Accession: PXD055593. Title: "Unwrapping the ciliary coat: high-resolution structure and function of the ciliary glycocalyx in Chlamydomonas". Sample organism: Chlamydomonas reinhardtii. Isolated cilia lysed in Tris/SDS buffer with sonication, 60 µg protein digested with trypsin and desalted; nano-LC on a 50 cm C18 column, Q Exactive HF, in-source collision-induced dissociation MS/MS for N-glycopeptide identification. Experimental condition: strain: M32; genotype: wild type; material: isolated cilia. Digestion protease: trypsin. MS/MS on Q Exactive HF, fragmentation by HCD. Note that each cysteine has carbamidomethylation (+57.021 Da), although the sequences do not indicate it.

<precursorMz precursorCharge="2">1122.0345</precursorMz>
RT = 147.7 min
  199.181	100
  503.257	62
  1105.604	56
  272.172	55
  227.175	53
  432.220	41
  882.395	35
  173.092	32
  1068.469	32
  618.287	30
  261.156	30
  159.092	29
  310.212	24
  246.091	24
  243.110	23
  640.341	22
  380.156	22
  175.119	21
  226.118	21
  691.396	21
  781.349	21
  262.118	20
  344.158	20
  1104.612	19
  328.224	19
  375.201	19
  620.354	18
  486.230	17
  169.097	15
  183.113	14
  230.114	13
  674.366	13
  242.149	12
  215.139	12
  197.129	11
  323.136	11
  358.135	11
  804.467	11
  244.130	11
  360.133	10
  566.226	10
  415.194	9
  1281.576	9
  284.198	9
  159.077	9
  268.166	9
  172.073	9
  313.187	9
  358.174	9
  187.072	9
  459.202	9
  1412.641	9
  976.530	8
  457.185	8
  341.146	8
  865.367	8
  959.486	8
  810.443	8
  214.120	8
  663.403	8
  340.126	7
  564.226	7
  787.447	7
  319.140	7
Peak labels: 261.156 y2 +NK, 375.201 y3 +N, 432.220 y4 +G, 503.257 y5 +A, 618.287 y6 +D, 781.349 y7 +Y, 882.395 y8 +T, 1068.469 y9 +W, 1281.576 y11 +NV, 1412.641 y12 +M, 227.175 b2 +LI, 328.224 b3 +T, 244.130 y2-NH3, 358.174 y3-NH3, 415.194 y4-NH3, 486.230 y5-NH3, 865.367 y8-NH3, 310.212 b3-H2O, 199.181 a2, 159.077 DA-CO internal, 172.073 GN internal, 173.092 TA internal, 187.072 DA internal, 197.129 IT-H2O internal, 214.120 NV internal, 215.139 IT internal, 230.114 TAG internal, 243.110 AGN internal, 246.091 NM internal, 262.118 NF internal, 319.140 GNF internal, 344.158 TAGN internal, 358.135 DAGN internal, 360.133 NMN internal, 459.202 NMNV internal, 566.226 WTYD internal, 159.092 W immonium
Proposed peptide: LITAGNFNMNVWTYDAGNNK - 0.99
Chemical formula: C99H147N27O31S | Calculated monoisotopic mass: 2242.0477 Da | Mass error: +3.0 ppm | Intensity explained: 65% | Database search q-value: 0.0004 | Neutral mass: 2242.054 Da | Order not fixed by the main ion series: A4-N8, N10-V11, N19-K20